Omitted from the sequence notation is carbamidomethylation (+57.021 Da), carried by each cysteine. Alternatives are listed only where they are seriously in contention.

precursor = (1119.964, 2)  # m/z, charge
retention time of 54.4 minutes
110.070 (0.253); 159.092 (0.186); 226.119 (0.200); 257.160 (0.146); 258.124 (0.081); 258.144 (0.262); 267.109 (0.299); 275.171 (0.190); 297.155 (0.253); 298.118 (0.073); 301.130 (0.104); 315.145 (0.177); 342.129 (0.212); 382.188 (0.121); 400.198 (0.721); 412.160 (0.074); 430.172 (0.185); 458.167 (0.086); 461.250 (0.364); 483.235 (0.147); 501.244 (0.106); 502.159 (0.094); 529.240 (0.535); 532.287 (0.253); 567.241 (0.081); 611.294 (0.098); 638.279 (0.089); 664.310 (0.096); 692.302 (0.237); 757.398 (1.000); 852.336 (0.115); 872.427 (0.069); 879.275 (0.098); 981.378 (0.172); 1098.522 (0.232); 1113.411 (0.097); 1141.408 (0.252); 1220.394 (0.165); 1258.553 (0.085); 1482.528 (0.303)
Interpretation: VYHEYCECPEDPQAWQK, 99%
PTMs: only the fixed ones | Monoisotopic mass: 2237.9146 Da | Intensity explained: 95% | Cleavages seen: 11 of 16
Ions assigned:
275.171: y2
461.250: y3
532.287: y4
757.398: y6
872.427: y7
1098.522: y9
1258.553: y10
400.198: b3
529.240: b4
692.302: b5
852.336: b6
981.378: b7
1141.408: b8
1482.528: b11
257.160: y2-18
258.144: y2-17
382.188: b3-18
501.244: a4
664.310: a5
1113.411: a8
226.119: int. PQ
258.124: int. AW
267.109: int. HE
297.155: int. PQA
301.130: int. YH
315.145: int. WQ
342.129: int. PED
412.160: int. YHE-18
430.172: int. YHE
483.235: int. PQAW
502.159: int. CPED
567.241: int. PEDPQ
611.294: int. PQAWQ
638.279: int. PEDPQA
110.070: imm. H
159.092: imm. W

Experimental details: Taxonomy: Homo sapiens. Sample conditions: clinical group: histologically normal; time: fetal; material: placenta; extract: basic reversed-phase peptide fractionation; method: basic reversed-phase fractionation, LTQ Orbitrap Elite; fraction: 23. The experiment used HCD for fragmentation.